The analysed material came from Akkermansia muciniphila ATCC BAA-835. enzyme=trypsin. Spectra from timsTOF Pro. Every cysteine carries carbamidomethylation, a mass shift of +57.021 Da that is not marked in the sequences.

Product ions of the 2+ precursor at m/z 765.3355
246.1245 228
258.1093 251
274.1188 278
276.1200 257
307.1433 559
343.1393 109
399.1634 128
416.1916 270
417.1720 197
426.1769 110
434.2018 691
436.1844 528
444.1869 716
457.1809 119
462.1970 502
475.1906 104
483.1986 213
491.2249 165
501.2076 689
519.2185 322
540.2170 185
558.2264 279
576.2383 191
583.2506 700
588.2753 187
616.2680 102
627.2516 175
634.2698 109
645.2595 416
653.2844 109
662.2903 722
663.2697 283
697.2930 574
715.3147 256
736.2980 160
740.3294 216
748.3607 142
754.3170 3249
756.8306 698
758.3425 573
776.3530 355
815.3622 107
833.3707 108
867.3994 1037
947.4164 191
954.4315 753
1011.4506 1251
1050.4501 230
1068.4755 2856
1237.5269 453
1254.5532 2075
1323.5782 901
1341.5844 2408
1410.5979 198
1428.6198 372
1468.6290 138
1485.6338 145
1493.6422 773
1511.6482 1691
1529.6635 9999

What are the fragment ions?
m/z 246.1245: SW-28 internal
m/z 258.1093: b3-18
m/z 274.1188: SW internal
m/z 276.1200: b3
m/z 307.1433: y2
m/z 434.2018: y7^2
m/z 436.1844: y3
m/z 444.1869: b4-18
m/z 462.1970: b4
m/z 491.2249: a5
m/z 501.2076: b5-18
m/z 519.2185: b5
m/z 558.2264: b6-18
m/z 576.2383: b6
m/z 583.2506: y4
m/z 645.2595: b7-18
m/z 662.2903: y12-18^2
m/z 663.2697: b7
m/z 697.2930: y5
m/z 736.2980: y6-18
m/z 748.3607: a8
m/z 754.3170: y6
m/z 756.8306: prec-17^2
m/z 758.3425: b8-18
m/z 776.3530: b8
m/z 815.3622: b9-18
m/z 833.3707: b9
m/z 867.3994: y7
m/z 947.4164: b10
m/z 954.4315: y8
m/z 1011.4506: y9
m/z 1068.4755: y10
m/z 1237.5269: y11-17
m/z 1254.5532: y11
m/z 1323.5782: y12-18
m/z 1341.5844: y12
m/z 1410.5979: y13-18
m/z 1428.6198: y13
m/z 1529.6635: prec

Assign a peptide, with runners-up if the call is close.
1. TSSWGGSLGNFECK	99%

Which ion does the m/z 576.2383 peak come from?
m/z 576.2383 is b6: the first 6 residues (TSSWGG), charge 1+.

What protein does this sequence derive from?
Ice-binding protein C-terminal domain-containing protein (Amuc_2165, B2UPU4), residues 127 to 140.

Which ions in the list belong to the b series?
b3, b4, b5, b6, b7, b8, b9 and b10.

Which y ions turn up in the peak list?
y2, y3, y4, y5, y6, y7, y8, y9, y10, y11, y12 and y13.